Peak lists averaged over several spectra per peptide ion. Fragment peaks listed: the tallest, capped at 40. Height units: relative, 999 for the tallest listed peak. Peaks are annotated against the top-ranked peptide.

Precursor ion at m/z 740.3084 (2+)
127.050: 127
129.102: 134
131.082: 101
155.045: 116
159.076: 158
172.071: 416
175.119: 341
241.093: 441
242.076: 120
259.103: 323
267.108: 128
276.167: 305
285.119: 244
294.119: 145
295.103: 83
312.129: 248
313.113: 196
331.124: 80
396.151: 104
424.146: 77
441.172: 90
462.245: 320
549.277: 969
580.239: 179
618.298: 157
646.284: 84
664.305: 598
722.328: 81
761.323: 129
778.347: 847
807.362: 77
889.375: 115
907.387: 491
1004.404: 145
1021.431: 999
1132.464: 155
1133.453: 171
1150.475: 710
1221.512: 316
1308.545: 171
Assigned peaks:
175.12,y1
276.17,y2
462.25,y3
549.28,y4
664.31,y5
778.35,y6
907.39,y7
1021.43,y8
1150.48,y9
1221.51,y10
1308.55,y11
172.07,b2
259.10,b3
761.32,y6-NH3
889.38,y7-H2O
1004.40,y8-NH3
1132.46,y9-H2O
1133.45,y9-NH3
155.05,b2-NH3
241.09,b3-H2O
242.08,b3-NH3
312.13,b4-H2O
313.11,b4-NH3
441.17,b5-H2O
131.08,SA-CO internal
159.08,SA internal
First choice: GNSAENENN[+0.9840]SWTR
Chance of being right: 95%
Close rivals: n/a
Modified residues: deamidation on N9
Chemical formula: C58H86N20O26
Calculated mass: 1478.6022 Da
Share of listed intensity explained: 84%
Residues whose order the peaks leave open: G1-N2

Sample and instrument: The material is from Escherichia coli. Note that fragmentation was by HCD.